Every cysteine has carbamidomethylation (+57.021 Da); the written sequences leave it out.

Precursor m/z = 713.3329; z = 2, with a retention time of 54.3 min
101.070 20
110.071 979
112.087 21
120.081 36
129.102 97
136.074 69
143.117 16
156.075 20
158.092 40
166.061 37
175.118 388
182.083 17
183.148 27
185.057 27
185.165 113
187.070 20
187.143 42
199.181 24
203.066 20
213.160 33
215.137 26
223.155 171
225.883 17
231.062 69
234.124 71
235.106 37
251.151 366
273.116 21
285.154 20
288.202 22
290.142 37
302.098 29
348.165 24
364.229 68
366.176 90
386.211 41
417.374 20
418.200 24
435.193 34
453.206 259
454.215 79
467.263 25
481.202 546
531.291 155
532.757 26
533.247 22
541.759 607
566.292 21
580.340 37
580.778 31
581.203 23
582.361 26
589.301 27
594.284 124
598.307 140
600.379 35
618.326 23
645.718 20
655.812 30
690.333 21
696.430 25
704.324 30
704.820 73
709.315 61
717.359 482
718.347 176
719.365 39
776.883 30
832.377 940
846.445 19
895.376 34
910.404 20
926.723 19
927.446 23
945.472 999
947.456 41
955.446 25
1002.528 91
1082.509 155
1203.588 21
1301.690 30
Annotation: 101.070 imm Q; 110.071 imm H; 112.087 imm R-NH3; 158.092 y1-NH3+; 175.118 y1+; 187.070 int(GE); 203.066 a2+; 223.155 int(LH-CO); 231.062 b2+; 251.151 int(LH); 273.116 y2-NH3+; 290.142 y2+; 302.098 int(DGE); 366.176 int(DLH); 418.200 y3+; 453.206 a4+; 481.202 b4+; 531.291 y4+; 532.757 y9-H2O++; 533.247 y9-NH3++; 541.759 y9++; 566.292 a5+; 589.301 y10-H2O++; 594.284 b5+; 598.307 y10++; 655.812 y11++; 704.324 p-H2O++; 704.820 p-NH3++; 709.315 b6+; 717.359 y6+; 832.377 y7+; 895.376 b8+; 927.446 y8-H2O+; 945.472 y8+; 1082.509 y9+
Ranking:
1. DDLHLDGELQDR [0.99]
Mods: none; Molecular formula: C58H92N18O24; Theoretical neutral mass: 1424.6532 Da; Explained intensity: 80%; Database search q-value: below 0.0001; From protein: Cell membrane protein YLR413W (YLR413W, Q06689); Residues: 510-521; Taxon: Saccharomyces cerevisiae; Observed mass: 1424.651 Da; Order not fixed by the main ion series: G7-E8

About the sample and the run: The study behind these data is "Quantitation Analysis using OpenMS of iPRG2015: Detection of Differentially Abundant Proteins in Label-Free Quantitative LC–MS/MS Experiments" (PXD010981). The sample derives from Saccharomyces cerevisiae. Conditions of this sample: strain: S288c (ATCC 204508); material: tryptic digest of whole cells with spiked-in protein digests; spike-in mixture: sample 1. The proteins had been digested by trypsin. Instrument = Q Exactive; fragmentation = HCD.